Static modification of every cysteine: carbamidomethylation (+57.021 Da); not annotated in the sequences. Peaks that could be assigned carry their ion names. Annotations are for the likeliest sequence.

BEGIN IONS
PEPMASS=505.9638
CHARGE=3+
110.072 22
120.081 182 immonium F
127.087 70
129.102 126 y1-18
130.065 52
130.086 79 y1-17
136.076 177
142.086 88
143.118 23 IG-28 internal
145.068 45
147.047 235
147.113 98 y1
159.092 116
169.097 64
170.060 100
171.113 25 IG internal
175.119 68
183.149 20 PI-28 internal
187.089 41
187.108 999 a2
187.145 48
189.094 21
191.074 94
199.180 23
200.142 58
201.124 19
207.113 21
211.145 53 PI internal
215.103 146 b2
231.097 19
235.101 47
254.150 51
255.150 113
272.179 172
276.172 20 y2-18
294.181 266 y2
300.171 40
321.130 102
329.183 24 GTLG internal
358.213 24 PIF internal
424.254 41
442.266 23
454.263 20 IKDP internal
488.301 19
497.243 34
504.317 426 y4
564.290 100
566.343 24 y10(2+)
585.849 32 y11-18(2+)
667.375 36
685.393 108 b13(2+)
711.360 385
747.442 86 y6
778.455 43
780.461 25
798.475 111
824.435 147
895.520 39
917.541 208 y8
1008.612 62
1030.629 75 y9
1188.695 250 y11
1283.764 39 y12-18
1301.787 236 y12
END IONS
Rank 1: DVIGTLGIKDPIFK (99%)
PTMs: none | Elemental formula: C71H118N16O20 | Calculated monoisotopic mass: 1514.8708 Da | Mass error: -0.8 ppm | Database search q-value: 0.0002 | Protein: P/Homo B domain-containing protein (SMACR_02938, A0A8S8ZV05)

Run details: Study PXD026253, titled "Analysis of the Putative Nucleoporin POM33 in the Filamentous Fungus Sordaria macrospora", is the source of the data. The sample derives from Sordaria macrospora. Sample conditions: material: mycelium; medium: biomalt maize medium (BMM), liquid; time: 3 days growth; extract: anti-TagRFP-T pulldown, in-gel tryptic digest. The protein sample was treated with trypsin for digestion. The data come from Q Exactive HF. Note that fragments of known charge are reported as if singly charged.